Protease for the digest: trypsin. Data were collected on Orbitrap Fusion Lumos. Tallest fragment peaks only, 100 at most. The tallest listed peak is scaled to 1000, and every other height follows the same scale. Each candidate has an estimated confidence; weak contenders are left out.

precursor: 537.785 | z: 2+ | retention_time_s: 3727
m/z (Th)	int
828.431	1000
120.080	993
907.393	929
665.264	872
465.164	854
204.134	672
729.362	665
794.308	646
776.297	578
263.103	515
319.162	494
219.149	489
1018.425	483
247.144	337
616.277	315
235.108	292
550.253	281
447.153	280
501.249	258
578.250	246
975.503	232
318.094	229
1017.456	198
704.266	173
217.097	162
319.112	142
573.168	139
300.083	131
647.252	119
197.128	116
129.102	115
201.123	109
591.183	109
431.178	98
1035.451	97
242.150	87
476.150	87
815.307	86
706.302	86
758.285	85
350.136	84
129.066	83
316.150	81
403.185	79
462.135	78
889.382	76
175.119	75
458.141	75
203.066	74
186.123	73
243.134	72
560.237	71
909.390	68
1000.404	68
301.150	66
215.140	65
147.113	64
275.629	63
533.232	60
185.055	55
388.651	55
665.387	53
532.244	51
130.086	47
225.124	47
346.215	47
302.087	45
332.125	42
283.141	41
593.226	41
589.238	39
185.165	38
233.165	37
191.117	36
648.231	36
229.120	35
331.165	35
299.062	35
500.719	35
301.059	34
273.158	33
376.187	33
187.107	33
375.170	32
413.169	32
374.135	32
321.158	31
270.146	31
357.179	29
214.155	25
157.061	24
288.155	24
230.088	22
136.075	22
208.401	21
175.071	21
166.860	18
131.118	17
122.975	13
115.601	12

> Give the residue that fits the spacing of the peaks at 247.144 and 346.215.
That is a gap of 99.071, so it matches valine (V) (residue mass 99.068).

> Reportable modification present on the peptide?
No modifications to list.

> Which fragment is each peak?
imm(F) at 120.080, imm(Y) at 136.075, y1 at 175.119, a2 at 219.149, b2 at 247.144, y2-NH3 at 321.158, b3 at 346.215, y3 at 501.249, y4 at 616.277, y5 at 729.362, y6 at 828.431, y7 at 975.503

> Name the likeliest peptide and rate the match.
VFVIDYYR
Posterior probability: 0.99

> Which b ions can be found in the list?
b2 and b3.

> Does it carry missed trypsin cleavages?
None were missed.